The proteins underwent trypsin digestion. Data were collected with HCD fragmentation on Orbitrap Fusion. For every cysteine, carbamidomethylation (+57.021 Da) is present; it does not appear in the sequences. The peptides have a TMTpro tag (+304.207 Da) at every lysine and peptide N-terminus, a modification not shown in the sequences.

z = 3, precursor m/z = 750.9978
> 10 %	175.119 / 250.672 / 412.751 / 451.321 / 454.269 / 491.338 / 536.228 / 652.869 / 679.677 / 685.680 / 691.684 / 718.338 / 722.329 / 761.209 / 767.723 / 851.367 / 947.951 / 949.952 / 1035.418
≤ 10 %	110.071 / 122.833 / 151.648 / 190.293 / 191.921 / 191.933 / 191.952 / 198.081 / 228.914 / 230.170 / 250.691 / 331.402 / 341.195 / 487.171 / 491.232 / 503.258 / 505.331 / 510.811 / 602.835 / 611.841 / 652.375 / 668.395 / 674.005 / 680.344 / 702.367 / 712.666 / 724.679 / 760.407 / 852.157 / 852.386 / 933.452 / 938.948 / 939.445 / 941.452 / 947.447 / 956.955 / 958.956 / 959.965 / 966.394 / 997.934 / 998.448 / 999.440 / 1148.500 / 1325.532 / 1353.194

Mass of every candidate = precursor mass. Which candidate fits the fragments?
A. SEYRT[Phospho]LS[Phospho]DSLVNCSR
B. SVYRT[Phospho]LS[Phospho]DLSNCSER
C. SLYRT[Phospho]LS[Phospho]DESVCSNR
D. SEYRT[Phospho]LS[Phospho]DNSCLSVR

C fits best. Matched b and y ions per candidate: 2 for A, 1 for B, 9 for C and 1 for D.

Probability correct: 0.99
Ion assignments: 718.338 is precursor-H3PO4³⁺ | 454.269 is b_5-H3PO4²⁺ | 851.367 is y_7 | 175.119 is y_1 | 722.329 is y_6 | 412.751 is b_4²⁺ | 1035.418 is y_9-H3PO4 | 536.228 is y_4 | 966.394 is y_8 | 668.395 is b_3 | 1148.500 is y_10-H3PO4 | 503.258 is b_5²⁺ | 510.811 is b_6-H3PO4²⁺ | 505.331 is b_2